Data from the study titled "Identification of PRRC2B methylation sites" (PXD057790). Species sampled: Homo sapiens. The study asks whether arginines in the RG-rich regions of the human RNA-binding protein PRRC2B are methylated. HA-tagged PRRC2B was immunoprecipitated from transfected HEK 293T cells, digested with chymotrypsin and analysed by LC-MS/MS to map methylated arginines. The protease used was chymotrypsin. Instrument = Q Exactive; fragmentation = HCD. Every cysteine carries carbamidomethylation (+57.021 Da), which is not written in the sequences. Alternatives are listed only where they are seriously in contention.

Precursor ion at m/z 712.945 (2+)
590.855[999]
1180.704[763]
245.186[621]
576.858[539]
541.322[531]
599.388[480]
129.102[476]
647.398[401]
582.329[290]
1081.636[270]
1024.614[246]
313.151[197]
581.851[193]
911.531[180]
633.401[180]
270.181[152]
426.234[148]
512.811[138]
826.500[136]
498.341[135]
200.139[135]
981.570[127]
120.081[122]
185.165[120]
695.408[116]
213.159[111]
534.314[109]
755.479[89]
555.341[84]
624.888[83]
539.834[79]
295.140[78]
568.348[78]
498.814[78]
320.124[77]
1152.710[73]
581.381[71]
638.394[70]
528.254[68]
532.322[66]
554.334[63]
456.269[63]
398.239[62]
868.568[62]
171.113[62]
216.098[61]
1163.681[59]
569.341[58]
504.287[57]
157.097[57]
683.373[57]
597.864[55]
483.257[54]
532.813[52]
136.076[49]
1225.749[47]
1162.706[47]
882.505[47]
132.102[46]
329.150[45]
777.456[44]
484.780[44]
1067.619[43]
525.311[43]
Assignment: AKKGLTPSQIGVIL, 0.99
Chemical formula: C65H117N17O18; Calculated mass: 1423.8762 Da; Explained intensity: 74%; Bond coverage: 8 of 13; Taxon: Homo sapiens; Residues the ladder does not order: A1-K2, K3-L5, P7-Q9
Fragment assignments: {"y1": 132.102, "y2": 245.186, "y8": 826.500, "y12": 1225.749, "b2": 200.139, "b5": 498.341, "b6": 599.388, "b9": 911.531, "b9(2+)": 456.269, "b10": 1024.614, "b10(2+)": 512.811, "b11": 1081.636, "b11(2+)": 541.322, "b12": 1180.704, "b12(2+)": 590.855, "b13(2+)": 647.398, "b6-H2O": 581.381, "b11-NH3(2+)": 532.813, "b12-NH3": 1163.681, "b12-H2O(2+)": 581.851, "b13-H2O(2+)": 638.394, "a12": 1152.710, "internal GV-CO": 129.102, "internal GV": 157.097, "internal GL": 171.113, "internal VI-CO": 185.165, "internal VI": 213.159, "internal SQ": 216.098, "internal IGV": 270.181, "internal PSQ-H2O": 295.140, "internal PSQ": 313.151, "internal QIGV": 398.239, "internal PSQI": 426.234, "internal PSQIG": 483.257, "internal PSQIGV": 582.329}